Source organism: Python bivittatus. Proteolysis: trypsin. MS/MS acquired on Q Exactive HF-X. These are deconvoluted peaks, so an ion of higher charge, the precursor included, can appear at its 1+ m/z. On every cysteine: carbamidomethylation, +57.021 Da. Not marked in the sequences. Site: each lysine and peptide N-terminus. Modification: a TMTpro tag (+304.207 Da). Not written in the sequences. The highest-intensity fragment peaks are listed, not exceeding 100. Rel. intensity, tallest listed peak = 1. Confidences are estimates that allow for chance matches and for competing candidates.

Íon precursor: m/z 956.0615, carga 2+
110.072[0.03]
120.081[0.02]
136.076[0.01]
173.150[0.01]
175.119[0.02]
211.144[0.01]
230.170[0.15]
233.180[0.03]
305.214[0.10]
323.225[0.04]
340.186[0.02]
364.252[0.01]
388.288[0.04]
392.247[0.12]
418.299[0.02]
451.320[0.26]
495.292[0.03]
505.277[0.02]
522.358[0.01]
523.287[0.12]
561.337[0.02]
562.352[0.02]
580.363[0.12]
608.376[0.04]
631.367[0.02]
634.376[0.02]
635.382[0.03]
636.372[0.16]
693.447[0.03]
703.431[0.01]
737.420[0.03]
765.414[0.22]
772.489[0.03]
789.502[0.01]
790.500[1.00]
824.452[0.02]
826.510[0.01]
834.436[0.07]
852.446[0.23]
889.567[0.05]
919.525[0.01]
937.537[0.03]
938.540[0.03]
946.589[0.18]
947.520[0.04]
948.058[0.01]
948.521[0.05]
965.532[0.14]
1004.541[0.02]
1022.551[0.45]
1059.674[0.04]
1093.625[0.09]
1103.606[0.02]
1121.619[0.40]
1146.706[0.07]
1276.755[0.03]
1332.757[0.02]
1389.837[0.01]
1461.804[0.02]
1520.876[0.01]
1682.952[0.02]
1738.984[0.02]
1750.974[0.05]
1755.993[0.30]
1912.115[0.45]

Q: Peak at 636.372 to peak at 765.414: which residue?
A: A difference of 129.042 is observed; it matches glutamate (E), residue mass 129.043.

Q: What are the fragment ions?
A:
790.500,y4
1022.551,b7
1121.619,b8
451.320,y1
852.446,b5
765.414,b4
946.589,y6
636.372,b3
965.532,b6
392.247,b1
523.287,b2
580.363,y2
305.214,tag ion
1093.625,a8
1146.706,y8
834.436,b5-H2O
889.567,y5
1059.674,y7
947.520,b6-H2O
608.376,a3
693.447,y3
938.540,a6 iso1
737.420,a4
772.489,y4-H2O
937.537,a6
495.292,a2
824.452,a5
1103.606,b8-H2O
505.277,b2-H2O
340.186,PLE internal
562.352,y2-H2O
1004.541,b7-H2O
364.252,a1
211.144,PL internal

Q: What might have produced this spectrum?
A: SMLESIGVPLEK
Certainty: 99%